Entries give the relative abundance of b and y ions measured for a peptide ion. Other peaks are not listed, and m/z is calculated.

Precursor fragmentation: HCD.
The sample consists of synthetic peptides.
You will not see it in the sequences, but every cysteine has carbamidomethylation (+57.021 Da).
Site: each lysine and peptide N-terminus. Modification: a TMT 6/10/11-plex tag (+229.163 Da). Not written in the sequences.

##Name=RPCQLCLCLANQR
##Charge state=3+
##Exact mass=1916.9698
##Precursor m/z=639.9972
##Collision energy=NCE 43
175.12 = 100 <y1>
242.17 = 5 <b2^2>
303.18 = 14 <y2>
322.18 = 10 <b3^2>
386.21 = 17 <b4^2>
386.27 = 15 <b1>
417.22 = 9 <y3>
442.75 = 13 <b5^2>
483.32 = 14 <b2>
488.26 = 30 <y4>
522.77 = 41 <b6^2>
579.31 = 19 <b7^2>
601.34 = 24 <y5>
643.35 = 10 <b3>
659.33 = 15 <b8^2>
761.37 = 31 <y6>
771.41 = 6 <b4>
874.46 = 18 <y7>
884.50 = 8 <b5>
1034.49 = 12 <y8>
//

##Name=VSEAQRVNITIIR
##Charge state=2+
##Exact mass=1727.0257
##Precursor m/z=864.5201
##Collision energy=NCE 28
175.12 = 100 <y1>
288.20 = 17 <y2>
329.24 = 28 <b1>
401.29 = 7 <y3>
416.27 = 5 <b2>
450.76 = 3 <b6^2>
502.33 = 6 <y4>
545.31 = 20 <b3>
557.31 = 6 <b8^2>
592.37 = 28 <y10^2>
613.86 = 4 <b9^2>
615.42 = 5 <y5>
616.35 = 10 <b4>
656.89 = 4 <y11^2>
664.38 = 31 <b10^2>
700.40 = 6 <y12^2>
720.92 = 27 <b11^2>
729.46 = 8 <y6>
744.41 = 6 <b5>
777.46 = 30 <b12^2>
828.53 = 15 <y7>
900.51 = 6 <b6>
1113.62 = 5 <b8>
1183.73 = 5 <y10>
1327.75 = 7 <b10>
1440.84 = 10 <b11>
1553.92 = 44 <b12>
//

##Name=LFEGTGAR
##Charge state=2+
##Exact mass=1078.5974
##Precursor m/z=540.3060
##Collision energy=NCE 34
175.12 = 100 <y1>
246.16 = 4 <y2>
303.18 = 6 <y3>
343.25 = 66 <b1>
369.18 = 1 <y7^2>
404.23 = 5 <y4>
461.25 = 89 <y5>
490.32 = 33 <b2>
590.29 = 23 <y6>
619.37 = 69 <b3>
676.39 = 31 <b4>
737.36 = 94 <y7>
777.43 = 35 <b5>
834.46 = 72 <b6>
905.49 = 50 <b7>
//

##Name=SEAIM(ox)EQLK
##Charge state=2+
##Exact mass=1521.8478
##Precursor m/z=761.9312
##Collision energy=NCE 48
317.20 = 42 <b1>
376.28 = 43 <y1>
446.24 = 100 <b2>
447.25 = 52 <y5^2>
489.36 = 15 <y2>
517.28 = 72 <b3>
617.42 = 6 <y3>
630.37 = 24 <b4>
746.46 = 4 <y4>
//

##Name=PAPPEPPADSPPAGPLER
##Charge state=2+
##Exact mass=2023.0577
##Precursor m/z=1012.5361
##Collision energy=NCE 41
175.12 = 10 <y1>
327.22 = 4 <b1>
398.26 = 49 <b2>
495.31 = 3 <b3>
514.30 = 5 <y4>
571.32 = 5 <y5>
603.81 = 1 <y12^2>
642.36 = 2 <y6>
652.34 = 9 <y13^2>
721.41 = 16 <b5>
739.41 = 8 <y7>
813.91 = 3 <y16^2>
818.46 = 3 <b6>
836.46 = 29 <y8>
923.49 = 100 <y9>
1038.52 = 5 <y10>
1101.58 = 4 <b9>
1109.56 = 4 <y11>
1188.61 = 3 <b10>
1206.61 = 9 <y12>
1285.66 = 4 <b11>
1303.66 = 35 <y13>
1432.71 = 2 <y14>
1529.76 = 6 <y15>
1626.81 = 10 <y16>
//

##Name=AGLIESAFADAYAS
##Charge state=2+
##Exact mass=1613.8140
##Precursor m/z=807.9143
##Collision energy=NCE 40
106.05 = 3 <y1>
177.09 = 5 <y2>
301.21 = 11 <b1>
340.15 = 1 <y3>
358.23 = 15 <b2>
471.31 = 89 <b3>
584.40 = 84 <b4>
713.44 = 66 <b5>
800.47 = 60 <b6>
871.51 = 100 <b7>
1018.58 = 11 <b8>
1089.61 = 4 <b9>
1204.64 = 16 <b10>
1275.68 = 3 <b11>
//

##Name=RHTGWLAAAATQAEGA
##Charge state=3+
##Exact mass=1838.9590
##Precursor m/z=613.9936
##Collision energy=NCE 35
147.08 = 14 <y2>
276.12 = 3 <y3>
347.16 = 2 <y4>
386.27 = 2 <b1>
434.24 = 4 <b5^2>
490.79 = 12 <b6^2>
523.33 = 1 <b2>
526.30 = 30 <b7^2>
561.82 = 72 <b8^2>
597.34 = 100 <b9^2>
632.86 = 74 <b10^2>
683.38 = 22 <b11^2>
747.41 = 26 <b12^2>
782.93 = 8 <b13^2>
847.45 = 2 <b14^2>
867.48 = 1 <b5>
980.56 = 1 <b6>
1051.60 = 2 <b7>
1122.64 = 1 <b8>
1193.67 = 1 <b9>
1264.71 = 1 <b10>
//

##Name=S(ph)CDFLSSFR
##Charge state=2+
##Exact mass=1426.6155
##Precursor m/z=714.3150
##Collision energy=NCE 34
175.12 = 74 <y1>
322.19 = 14 <y2>
397.17 = 26 <b1>
409.22 = 18 <y3>
496.25 = 29 <y4>
609.34 = 15 <y5>
672.23 = 43 <b3>
756.40 = 100 <y6>
819.29 = 19 <b4>
871.43 = 11 <y7>
932.38 = 12 <b5>
1031.46 = 21 <y8>
//

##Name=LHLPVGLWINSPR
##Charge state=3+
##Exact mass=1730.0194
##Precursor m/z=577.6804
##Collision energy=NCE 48
175.12 = 8 <y1>
240.66 = 10 <b2^2>
272.17 = 21 <y2>
297.20 = 6 <b3^2>
343.25 = 64 <b1>
345.73 = 4 <b4^2>
359.20 = 5 <y3>
395.26 = 1 <b5^2>
423.77 = 2 <b6^2>
473.25 = 14 <y4>
480.31 = 100 <b2>
586.33 = 16 <y5>
593.40 = 38 <b3>
772.41 = 10 <y6>
789.52 = 1 <b5>
846.54 = 2 <b6>
885.49 = 2 <y7>
942.52 = 11 <y8>
1041.58 = 3 <y9>
1138.64 = 2 <y10>
//

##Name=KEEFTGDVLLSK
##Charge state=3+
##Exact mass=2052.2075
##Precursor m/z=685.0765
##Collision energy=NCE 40
294.22 = 2 <b1^2>
345.24 = 1 <y4^2>
358.74 = 6 <b2^2>
376.28 = 11 <y1>
423.26 = 16 <b3^2>
463.31 = 31 <y2>
496.79 = 6 <b4^2>
547.32 = 5 <b5^2>
575.83 = 4 <b6^2>
576.39 = 24 <y3>
587.43 = 3 <b1>
633.34 = 100 <b7^2>
669.38 = 2 <y10^2>
682.88 = 15 <b8^2>
689.48 = 14 <y4>
716.47 = 2 <b2>
739.42 = 6 <b9^2>
788.54 = 6 <y5>
845.51 = 4 <b3>
903.57 = 2 <y6>
960.59 = 4 <y7>
992.58 = 2 <b4>
1061.64 = 2 <y8>
1093.63 = 1 <b5>
1208.71 = 2 <y9>
1265.68 = 13 <b7>
1337.75 = 1 <y10>
1364.75 = 3 <b8>
1477.83 = 1 <b9>
//